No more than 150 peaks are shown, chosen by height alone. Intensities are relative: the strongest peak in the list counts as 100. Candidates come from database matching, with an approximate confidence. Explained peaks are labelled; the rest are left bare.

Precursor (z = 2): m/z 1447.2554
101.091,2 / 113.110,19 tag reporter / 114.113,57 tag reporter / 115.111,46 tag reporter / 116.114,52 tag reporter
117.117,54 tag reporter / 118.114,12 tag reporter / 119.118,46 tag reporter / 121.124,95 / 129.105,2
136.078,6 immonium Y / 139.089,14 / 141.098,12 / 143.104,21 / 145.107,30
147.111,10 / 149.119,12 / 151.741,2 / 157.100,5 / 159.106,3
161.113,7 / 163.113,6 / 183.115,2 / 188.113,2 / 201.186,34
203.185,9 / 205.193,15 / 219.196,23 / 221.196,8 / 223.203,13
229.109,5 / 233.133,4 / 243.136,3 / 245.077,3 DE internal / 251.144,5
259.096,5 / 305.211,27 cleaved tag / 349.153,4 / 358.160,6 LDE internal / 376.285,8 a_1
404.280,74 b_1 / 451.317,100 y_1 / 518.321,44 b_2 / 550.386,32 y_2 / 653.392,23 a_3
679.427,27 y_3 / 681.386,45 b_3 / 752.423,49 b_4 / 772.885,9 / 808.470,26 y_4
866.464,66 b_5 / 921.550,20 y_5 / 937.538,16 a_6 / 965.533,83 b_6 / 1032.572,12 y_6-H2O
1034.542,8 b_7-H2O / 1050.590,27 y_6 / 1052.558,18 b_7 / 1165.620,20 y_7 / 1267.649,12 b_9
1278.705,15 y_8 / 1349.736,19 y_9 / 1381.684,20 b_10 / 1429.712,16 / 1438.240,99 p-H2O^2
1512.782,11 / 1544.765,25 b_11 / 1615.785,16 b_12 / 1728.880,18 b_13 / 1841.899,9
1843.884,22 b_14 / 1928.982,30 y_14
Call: (+304.21)-VNYANVSTNNYALDEIEEVK(+304.21) - 99%
Elemental formula: C113[13C]14H201N31[15N]2O43 | Theoretical neutral mass: 2892.4966 Da | Matched intensity: 77% | Bond coverage: 18 of 19 | Residues whose order the peaks leave open: T8-N9

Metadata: Species listed for the study: Lupinus albus and Lupinus mutabilis. The sample: material: embryonic axes; time: 96 h in vitro culture; medium: Heller medium. Cleavage enzyme: trypsin. The instrument was Q Exactive.